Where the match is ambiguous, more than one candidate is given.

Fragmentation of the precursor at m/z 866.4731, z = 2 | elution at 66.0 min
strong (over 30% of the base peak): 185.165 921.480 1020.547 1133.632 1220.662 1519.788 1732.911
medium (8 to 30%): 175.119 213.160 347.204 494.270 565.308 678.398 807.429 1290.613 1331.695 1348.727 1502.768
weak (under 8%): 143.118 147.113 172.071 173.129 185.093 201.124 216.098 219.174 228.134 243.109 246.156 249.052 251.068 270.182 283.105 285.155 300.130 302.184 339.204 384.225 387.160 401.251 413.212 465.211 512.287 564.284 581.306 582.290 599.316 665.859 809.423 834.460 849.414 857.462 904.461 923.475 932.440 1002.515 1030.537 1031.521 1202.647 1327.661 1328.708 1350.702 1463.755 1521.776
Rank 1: VIGNQSLVNELAFTAR
Certainty: near certain
Also possible: n/a
Matched intensity: 81% | Protein: Delta(3,5)-Delta(2,4)-dienoyl-CoA isomerase, mitochondrial (ECH1, Q13011) | Order not shown by the fragments: V1-I2
Labelled peaks:
internal-GN: 172.071
internal-SL-CO: 173.129
y1: 175.119
a2: 185.165
internal-SL: 201.124
b2: 213.160
internal-QS: 216.098
internal-NQ: 243.109
y2: 246.156
b3: 270.182
internal-IGN: 285.155
internal-GNQ: 300.130
y3: 347.204
b4: 384.225
internal-GNQS: 387.160
internal-IGNQ: 413.212
y4: 494.270
b5: 512.287
y5: 565.308
b6-H2O: 581.306
b6-NH3: 582.290
b6: 599.316
y12-H2O 2+: 665.859
y6: 678.398
y7: 807.429
precursor-H2O 2+: 857.462
y8-NH3: 904.461
y8: 921.480
y9: 1020.547
y10: 1133.632
y11-H2O: 1202.647
y11: 1220.662
y12-NH3: 1331.695
y12: 1348.727
y14-NH3: 1502.768
y14: 1519.788

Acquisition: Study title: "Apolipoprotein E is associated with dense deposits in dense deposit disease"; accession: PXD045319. This sample is of Homo sapiens origin. Sample details: material: laser-microdissected glomeruli (FFPE kidney biopsy); clinical group: C3 glomerulonephritis. Protease for the digest: trypsin.